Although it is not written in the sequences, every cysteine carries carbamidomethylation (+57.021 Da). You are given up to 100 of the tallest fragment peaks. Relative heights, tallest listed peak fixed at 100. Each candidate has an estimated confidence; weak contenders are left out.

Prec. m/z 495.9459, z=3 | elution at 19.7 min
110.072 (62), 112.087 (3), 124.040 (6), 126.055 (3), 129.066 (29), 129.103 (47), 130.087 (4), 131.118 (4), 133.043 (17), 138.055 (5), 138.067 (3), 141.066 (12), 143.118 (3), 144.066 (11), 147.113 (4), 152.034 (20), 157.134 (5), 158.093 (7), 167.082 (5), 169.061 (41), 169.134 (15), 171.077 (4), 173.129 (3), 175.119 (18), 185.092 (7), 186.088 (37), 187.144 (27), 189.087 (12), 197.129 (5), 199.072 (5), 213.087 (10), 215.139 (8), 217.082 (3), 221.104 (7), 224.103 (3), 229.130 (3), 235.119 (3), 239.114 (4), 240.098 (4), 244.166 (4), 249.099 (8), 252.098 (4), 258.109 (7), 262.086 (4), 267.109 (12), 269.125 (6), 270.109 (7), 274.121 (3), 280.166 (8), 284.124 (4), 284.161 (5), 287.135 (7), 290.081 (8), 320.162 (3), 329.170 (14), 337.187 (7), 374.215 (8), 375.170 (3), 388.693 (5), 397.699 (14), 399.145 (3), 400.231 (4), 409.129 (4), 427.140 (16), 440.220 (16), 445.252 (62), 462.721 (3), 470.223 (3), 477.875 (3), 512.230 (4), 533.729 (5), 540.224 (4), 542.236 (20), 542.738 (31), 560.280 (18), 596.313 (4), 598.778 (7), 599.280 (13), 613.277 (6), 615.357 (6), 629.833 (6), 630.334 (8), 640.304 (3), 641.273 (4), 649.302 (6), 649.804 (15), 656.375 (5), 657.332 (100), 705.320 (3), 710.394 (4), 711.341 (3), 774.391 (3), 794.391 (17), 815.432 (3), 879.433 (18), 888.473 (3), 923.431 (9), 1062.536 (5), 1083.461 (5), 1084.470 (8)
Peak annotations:
m/z 147.11: y1 +K
m/z 244.17: y2 +P
m/z 615.36: y5 +SQR
m/z 888.47: y7 +CI
m/z 1062.54: y9 +SS
m/z 629.83: y11^2 +PV
m/z 129.10: y1-H2O
m/z 130.09: y1-NH3
m/z 112.09: immonium R-NH3
m/z 133.04: immonium C(cam)
m/z 630.33: y11^2 M+1
Peptide: VKPVSSCISQRPK (fairly confident, 90%)
Mods: only the fixed ones | Chemical formula: C63H112N20O19S | Monoisotopic mass: 1484.8133 Da | Intensity explained: 10% | Protein: Alpha-2-macroglobulin domain-containing protein (LOC115573817, A0A671UYU7) | Position in protein: 1240-1252 | Protein's organism: Sparus aurata | Observed mass: 1484.816 Da

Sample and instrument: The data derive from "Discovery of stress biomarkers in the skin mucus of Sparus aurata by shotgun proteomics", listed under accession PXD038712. The origin of the sample is Sparus aurata. Sample conditions: material: skin mucus; treatment: hypoxia. Digest: trypsin. Instrument: Q Exactive.